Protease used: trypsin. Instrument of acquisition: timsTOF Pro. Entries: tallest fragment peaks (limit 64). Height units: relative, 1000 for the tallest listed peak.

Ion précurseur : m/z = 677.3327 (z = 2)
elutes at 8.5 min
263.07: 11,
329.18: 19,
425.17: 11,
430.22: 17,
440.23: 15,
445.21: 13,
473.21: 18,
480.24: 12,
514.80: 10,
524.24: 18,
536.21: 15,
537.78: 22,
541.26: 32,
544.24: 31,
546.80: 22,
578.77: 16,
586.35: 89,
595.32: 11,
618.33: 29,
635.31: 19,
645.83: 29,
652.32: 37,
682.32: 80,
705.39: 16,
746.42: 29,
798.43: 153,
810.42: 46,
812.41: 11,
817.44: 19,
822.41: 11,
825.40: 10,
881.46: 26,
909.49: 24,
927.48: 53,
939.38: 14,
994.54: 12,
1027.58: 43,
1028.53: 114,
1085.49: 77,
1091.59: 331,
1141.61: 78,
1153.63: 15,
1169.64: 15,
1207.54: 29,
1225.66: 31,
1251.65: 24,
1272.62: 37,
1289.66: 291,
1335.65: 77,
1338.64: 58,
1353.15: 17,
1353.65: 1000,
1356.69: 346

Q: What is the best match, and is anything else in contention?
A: M(ox)DPLAKPM(ox)QYK (confidence 99%)

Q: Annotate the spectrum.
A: {"y5": 682.32, "y6": 810.42, "y7": 881.46, "y8": 994.54, "y9": 1091.59, "b2": 263.07, "b4": 473.21, "b5": 544.24, "b10": 1207.54, "y5-CH4SO": 618.33, "y6-CH4SO": 746.42, "y9-NH3^2+": 537.78, "b5-CH4SO": 480.24, "b7-CH4SO": 705.39, "a4": 445.21, "precursor": 1353.65}

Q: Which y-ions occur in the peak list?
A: y5, y6, y7, y8 and y9.